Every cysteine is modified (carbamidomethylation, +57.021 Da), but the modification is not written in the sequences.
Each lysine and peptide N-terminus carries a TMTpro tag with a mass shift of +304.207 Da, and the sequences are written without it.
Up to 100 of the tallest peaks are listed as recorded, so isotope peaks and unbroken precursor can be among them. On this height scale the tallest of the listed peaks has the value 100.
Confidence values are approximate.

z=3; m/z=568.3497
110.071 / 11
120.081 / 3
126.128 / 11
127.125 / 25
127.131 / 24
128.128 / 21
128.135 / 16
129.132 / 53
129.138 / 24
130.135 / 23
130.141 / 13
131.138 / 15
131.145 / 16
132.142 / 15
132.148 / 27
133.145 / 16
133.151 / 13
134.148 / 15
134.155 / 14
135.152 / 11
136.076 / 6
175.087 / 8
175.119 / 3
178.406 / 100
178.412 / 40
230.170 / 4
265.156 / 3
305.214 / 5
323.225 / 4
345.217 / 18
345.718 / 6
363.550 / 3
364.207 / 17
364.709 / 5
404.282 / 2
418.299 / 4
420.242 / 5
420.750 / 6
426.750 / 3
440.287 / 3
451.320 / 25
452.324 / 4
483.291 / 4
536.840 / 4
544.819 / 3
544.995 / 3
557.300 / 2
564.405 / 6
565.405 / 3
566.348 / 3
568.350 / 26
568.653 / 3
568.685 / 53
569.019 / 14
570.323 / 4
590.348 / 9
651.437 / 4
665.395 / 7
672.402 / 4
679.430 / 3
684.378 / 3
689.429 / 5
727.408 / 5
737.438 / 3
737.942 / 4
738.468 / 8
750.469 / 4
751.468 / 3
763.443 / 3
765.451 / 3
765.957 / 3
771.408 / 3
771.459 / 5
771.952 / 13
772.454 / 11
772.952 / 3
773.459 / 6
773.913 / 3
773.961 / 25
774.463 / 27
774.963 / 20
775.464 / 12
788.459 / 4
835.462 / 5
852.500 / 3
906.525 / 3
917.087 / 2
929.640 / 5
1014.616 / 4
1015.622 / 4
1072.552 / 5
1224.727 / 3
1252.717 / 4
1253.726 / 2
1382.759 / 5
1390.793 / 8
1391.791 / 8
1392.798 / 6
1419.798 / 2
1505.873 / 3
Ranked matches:
#1 LRDYISSLK 99%
Molecular formula: C65[13C]14H133N15[15N]4O21
Monoisotopic mass: 1702.0275 Da
Precursor mass error: -0.1 ppm
Explained intensity: 55%
Cleavages seen: 7 of 8
Species: Homo sapiens
Neutral mass: 1702.027 Da
Stretches of unproven order: R2-D3
What each peak is: reporter = 129.132 | precursor(3+) M+1 = 568.685 | reporter = 132.148 | precursor(3+) = 568.350 | y1 = 451.320 | reporter = 127.125 | reporter = 129.138 | reporter = 127.131 | reporter = 130.135 | reporter = 128.128 | b3(2+) = 345.217 | reporter = 128.135 | reporter = 133.145 | reporter = 131.145 | reporter = 131.138 | reporter = 134.148 | reporter = 132.142 | reporter = 134.155 | precursor(3+) M+2 = 569.019 | reporter = 133.151 | reporter = 130.141 | reporter = 126.128 | reporter = 135.152 | y4 = 738.468 | y2 = 564.405 | b3(2+) M+1 = 345.718 | Y immonium = 136.076 | intact tag = 305.214 | b4-NH3 = 835.462 | b3 = 689.429 | y6 = 1014.616 | b7(2+) = 570.323 | b5(2+) = 483.291 | y3 = 651.437 | y6 M+1 = 1015.622 | b1 = 418.299 | y1 M+1 = 452.324 | b3-NH3 = 672.402 | b8 = 1252.717 | y2 M+1 = 565.405 | b4(2+) = 426.750 | a8 = 1224.727 | b8 M+1 = 1253.726

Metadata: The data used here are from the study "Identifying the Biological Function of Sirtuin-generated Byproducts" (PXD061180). The sample was taken from Homo sapiens. Experimental condition: strain: HCT116; material: cell lysate; extract: soluble fraction after 48-58 °C heat gradient; multiplexed treatments: water control, O-acetyl-ADP-ribose, ADP-ribose, nicotinamide, NAD, AMP (1 mM each). Peptides were produced with trypsin as the protease. Instrument: Orbitrap Fusion Lumos; fragmentation: HCD.